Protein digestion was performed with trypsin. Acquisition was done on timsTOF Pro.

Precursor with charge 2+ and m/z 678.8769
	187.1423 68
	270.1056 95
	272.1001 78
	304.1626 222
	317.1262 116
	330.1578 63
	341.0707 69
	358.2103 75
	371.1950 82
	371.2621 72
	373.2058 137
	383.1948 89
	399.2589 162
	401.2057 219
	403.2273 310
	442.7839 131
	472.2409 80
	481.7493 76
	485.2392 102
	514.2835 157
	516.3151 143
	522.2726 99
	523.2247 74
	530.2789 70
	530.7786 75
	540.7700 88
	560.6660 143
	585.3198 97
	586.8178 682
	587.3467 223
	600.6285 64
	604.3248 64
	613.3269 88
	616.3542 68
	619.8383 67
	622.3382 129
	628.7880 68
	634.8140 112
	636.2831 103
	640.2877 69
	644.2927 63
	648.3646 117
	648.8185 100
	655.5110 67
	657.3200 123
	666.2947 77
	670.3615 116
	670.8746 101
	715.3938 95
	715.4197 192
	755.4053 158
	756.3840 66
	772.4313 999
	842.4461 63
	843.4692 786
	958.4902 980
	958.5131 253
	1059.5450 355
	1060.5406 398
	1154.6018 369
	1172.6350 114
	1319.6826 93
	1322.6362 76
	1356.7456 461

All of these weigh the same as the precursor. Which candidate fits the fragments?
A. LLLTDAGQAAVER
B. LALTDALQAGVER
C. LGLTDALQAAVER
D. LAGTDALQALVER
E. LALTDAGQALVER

Choose E, LALTDAGQALVER. Counting the matched b and y ions gives 3 for A, 13 for B, 3 for C, 9 for D and 17 for E.

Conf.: firm, 99%
Annotation:
m/z 304.16: y2
m/z 403.23: y3
m/z 516.32: y4
m/z 587.35: y5
m/z 715.42: y6
m/z 358.21: y6^2+
m/z 772.43: y7
m/z 843.47: y8
m/z 958.49: y9
m/z 1059.55: y10
m/z 530.28: y10^2+
m/z 1172.64: y11
m/z 586.82: y11^2+
m/z 622.34: y12^2+
m/z 399.26: b4
m/z 514.28: b5
m/z 585.32: b6
m/z 755.41: y7-NH3
m/z 1154.60: y11-H2O
m/z 613.33: y12-H2O^2+
m/z 670.36: p-NH3^2+
m/z 1356.75: p
m/z 401.21: int(ALTD)
m/z 530.78: y10^2+ isotope
m/z 1060.54: y10 isotope